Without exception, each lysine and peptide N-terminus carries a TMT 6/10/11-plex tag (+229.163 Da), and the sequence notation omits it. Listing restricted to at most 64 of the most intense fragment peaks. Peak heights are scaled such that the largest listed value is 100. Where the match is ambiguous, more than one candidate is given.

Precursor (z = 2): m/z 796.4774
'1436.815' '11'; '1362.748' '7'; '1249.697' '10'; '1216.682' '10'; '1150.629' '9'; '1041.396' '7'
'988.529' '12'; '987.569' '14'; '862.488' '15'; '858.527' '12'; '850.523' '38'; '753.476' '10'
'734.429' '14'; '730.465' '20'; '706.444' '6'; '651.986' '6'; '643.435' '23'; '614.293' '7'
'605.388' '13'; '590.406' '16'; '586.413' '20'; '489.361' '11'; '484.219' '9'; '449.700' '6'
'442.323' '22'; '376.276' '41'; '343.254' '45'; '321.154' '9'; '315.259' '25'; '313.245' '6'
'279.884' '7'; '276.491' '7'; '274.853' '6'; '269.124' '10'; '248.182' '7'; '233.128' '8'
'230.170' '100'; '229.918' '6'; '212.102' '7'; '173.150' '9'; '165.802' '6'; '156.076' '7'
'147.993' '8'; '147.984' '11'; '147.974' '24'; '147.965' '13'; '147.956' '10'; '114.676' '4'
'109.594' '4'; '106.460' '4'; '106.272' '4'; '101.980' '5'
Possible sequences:
- LVYEQSGPLK - very strong
Modifications: only the fixed ones; Formula: C68[13C]8H124N14[15N]2O20; Calculated monoisotopic mass: 1590.9387 Da; Precursor mass error: +1.0 ppm; Intensity explained: 58%; Bond coverage: 9 of 9; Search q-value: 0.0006; Precursor neutral mass: 1590.940 Da; Peptide ends: one end was not made by the enzyme
Matched peaks:
'1436.815' '11' none; '1362.748' '7' none; '1249.697' '10' y9+; '1216.682' '10' b9+; '1150.629' '9' y8+; '1041.396' '7' none
'988.529' '12' b7-H2O+; '987.569' '14' y7+; '862.488' '15' b5+; '858.527' '12' y6+; '850.523' '38' none; '753.476' '10' none
'734.429' '14' b4+; '730.465' '20' y5+; '706.444' '6' none; '651.986' '6' none; '643.435' '23' y4+; '614.293' '7' none
'605.388' '13' b3+; '590.406' '16' none; '586.413' '20' y3+; '489.361' '11' y2+; '484.219' '9' none; '449.700' '6' none
'442.323' '22' b2+; '376.276' '41' y1+; '343.254' '45' b1+; '321.154' '9' none; '315.259' '25' a1+; '313.245' '6' none
'279.884' '7' none; '276.491' '7' none; '274.853' '6' none; '269.124' '10' none; '248.182' '7' none; '233.128' '8' none
'230.170' '100' cleaved tag; '229.918' '6' none; '212.102' '7' none; '173.150' '9' none; '165.802' '6' none; '156.076' '7' none
'147.993' '8' none; '147.984' '11' none; '147.974' '24' none; '147.965' '13' none; '147.956' '10' none; '114.676' '4' none
'109.594' '4' none; '106.460' '4' none; '106.272' '4' none; '101.980' '5' none

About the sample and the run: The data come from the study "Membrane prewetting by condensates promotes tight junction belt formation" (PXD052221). The origin of the sample is Canis lupus familiaris. Experimental condition: strain: MDCK-II. enzyme=trypsin. Spectrometer: Orbitrap Fusion Lumos.